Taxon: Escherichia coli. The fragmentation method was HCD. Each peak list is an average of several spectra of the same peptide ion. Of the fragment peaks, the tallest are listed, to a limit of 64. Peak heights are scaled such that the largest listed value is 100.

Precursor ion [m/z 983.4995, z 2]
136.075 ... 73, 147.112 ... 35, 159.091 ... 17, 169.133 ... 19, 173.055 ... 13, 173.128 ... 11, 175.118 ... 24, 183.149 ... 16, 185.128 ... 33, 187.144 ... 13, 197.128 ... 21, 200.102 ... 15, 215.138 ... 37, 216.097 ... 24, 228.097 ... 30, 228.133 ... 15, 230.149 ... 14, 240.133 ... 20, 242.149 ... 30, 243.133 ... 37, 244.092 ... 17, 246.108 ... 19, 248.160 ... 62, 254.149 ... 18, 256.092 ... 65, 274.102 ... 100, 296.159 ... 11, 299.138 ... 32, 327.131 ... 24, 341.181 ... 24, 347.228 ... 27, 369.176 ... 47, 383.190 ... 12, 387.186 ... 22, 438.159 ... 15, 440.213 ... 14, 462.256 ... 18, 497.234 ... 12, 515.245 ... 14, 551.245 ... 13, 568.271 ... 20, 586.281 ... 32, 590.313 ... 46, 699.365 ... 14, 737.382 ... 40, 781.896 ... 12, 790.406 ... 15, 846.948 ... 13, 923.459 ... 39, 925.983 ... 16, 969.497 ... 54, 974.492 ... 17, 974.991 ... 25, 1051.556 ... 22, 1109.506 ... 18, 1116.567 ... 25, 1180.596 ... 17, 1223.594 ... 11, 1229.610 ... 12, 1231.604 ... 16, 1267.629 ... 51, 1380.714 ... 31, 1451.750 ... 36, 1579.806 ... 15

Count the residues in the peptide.
Number of residues: 18.

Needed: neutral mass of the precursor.
By the relation M = (m/z − 1.00728) × 2, M is 1964.984 Da.

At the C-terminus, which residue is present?
Lysine (K)

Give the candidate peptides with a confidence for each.
DGTLQALSEKWFGADVTK
Posterior probability: 0.99

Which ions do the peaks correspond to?
y1 147.11
y2 248.16
y3 347.23
y4 462.26
y6 590.31
y7 737.38
y8 923.46
y9 1051.56
y10 1180.60
y11 1267.63
y12 1380.71
y13 1451.75
y14 1579.81
y14 2+ 790.41
y15 2+ 846.95
y17 2+ 925.98
b2 173.06
b3 274.10
b4 387.19
b5 515.25
b6 586.28
b7 699.37
b11 1229.61
y2-H2O 230.15
y14-NH3 2+ 781.90
b3-H2O 256.09
b4-H2O 369.18
b5-H2O 497.23
b6-H2O 568.27
a3 246.11
parent-H2O 2+ 974.49
parent-NH3 2+ 974.99
internal-AL 185.13
internal-TL-CO 187.14
internal-TL-H2O 197.13
internal-QA 200.10
internal-TL 215.14
internal-LQ 242.15
internal-GAD 244.09
immonium W 159.09

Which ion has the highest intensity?
Assignment for m/z 274.102: b3, i.e. the first 3 residues (DGT), charge 1+.

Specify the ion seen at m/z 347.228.
m/z 347.228 is assigned as y3, that is, the last 3 residues (VTK), charge 1+.

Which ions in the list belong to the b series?
b2, b3, b4, b5, b6, b7 and b11.

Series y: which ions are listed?
y1, y2, y3, y4, y6, y7, y8, y9, y10, y11, y12, y13, y14, y15 and y17.